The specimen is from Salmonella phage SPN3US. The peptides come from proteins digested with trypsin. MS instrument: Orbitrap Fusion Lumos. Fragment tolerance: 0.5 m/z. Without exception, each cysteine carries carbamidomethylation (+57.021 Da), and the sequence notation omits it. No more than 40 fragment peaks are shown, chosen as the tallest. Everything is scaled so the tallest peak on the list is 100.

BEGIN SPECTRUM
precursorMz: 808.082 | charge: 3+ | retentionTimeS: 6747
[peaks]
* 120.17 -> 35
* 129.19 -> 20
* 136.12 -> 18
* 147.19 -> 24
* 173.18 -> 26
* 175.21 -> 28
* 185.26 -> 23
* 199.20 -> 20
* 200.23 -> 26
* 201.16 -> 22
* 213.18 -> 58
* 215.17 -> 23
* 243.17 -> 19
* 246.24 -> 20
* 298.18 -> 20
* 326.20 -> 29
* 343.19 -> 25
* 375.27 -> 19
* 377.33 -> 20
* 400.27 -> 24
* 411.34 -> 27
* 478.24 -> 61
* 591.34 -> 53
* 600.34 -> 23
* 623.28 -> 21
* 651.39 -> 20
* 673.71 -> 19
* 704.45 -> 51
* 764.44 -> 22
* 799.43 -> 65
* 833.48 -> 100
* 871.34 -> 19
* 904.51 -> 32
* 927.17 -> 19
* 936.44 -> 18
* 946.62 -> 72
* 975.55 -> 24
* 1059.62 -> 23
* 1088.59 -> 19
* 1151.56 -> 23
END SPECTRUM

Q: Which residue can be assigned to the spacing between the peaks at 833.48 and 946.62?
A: A residue mass of 113.08, that of leucine or isoleucine (L/I), matches the observed gap of 113.14.

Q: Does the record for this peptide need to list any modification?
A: No, none to report.

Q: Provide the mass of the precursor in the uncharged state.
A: It is 2421.224 Da, since (m/z − 1.00728) × 3 gives that value.

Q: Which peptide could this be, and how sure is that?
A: YPNYILGDTNPDLIELLTMAR
How sure: near certain

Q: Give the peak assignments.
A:
* 175.21 = y1
* 246.24 = y2
* 377.33 = y3
* 478.24 = y4
* 591.34 = y5
* 704.45 = y6
* 833.48 = y7
* 946.62 = y8
* 1059.62 = y9
* 375.27 = b3
* 651.39 = b5
* 326.20 = b5++
* 764.44 = b6
* 411.34 = b7++
* 936.44 = b8
* 1151.56 = b10
* 243.17 = b2-H2O
* 136.12 = Imm-Y